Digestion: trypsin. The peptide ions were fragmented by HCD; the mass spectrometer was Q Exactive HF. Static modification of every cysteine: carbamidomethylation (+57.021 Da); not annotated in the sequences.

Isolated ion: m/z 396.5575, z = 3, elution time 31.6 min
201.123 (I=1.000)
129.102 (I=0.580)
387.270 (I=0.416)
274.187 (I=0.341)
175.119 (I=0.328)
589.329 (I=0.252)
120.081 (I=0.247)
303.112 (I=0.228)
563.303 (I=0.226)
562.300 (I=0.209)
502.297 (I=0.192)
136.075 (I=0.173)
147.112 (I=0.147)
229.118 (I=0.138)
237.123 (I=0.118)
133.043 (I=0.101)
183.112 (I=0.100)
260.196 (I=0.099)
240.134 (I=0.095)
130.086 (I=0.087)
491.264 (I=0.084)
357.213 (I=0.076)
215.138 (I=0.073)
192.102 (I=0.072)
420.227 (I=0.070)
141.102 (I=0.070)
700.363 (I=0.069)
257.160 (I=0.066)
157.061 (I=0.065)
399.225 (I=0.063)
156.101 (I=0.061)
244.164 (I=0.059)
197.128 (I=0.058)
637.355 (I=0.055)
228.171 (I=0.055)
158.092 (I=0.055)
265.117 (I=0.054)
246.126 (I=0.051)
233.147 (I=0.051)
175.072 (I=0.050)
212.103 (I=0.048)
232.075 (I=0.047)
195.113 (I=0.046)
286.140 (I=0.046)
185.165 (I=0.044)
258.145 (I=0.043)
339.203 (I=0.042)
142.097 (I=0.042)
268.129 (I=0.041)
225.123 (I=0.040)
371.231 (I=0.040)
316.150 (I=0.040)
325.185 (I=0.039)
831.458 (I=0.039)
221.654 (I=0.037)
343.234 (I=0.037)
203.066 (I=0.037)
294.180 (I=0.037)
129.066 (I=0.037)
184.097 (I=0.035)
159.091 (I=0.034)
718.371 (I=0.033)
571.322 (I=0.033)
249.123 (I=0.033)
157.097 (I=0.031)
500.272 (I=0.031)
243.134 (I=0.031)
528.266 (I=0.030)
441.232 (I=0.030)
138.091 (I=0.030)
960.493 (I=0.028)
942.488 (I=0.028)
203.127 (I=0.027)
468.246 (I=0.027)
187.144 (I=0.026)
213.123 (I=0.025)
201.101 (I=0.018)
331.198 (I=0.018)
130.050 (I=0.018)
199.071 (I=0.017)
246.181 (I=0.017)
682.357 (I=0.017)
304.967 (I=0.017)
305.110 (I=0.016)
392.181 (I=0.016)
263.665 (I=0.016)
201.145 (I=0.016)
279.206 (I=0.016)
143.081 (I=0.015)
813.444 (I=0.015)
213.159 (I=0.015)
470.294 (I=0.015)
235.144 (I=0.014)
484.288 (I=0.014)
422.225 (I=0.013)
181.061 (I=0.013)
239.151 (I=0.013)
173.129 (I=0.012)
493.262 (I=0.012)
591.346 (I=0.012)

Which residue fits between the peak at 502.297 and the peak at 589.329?
The separation is 87.032, consistent with serine (S) at residue mass 87.032.

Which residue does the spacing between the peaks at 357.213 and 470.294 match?
Taking the difference yields 113.081, in agreement with leucine or isoleucine (L/I), residue mass 113.084.

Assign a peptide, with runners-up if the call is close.
VKELESDLVR (99%)

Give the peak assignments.
y_1-NH3 158.092 | y_1 175.119 | b_2 228.171 | y_2-NH3 257.160 | y_2 274.187 | SDL internal 316.150 | b_3-H2O 339.203 | b_3 357.213 | KEL internal 371.231 | y_3 387.270 | b_4 470.294 | y_4-H2O 484.288 | KELE internal 500.272 | y_4 502.297 | y_5-H2O 571.322 | y_5 589.329 | y_6-H2O 700.363 | y_6 718.371 | y_7-H2O 813.444 | y_7 831.458 | y_8-H2O 942.488 | y_8 960.493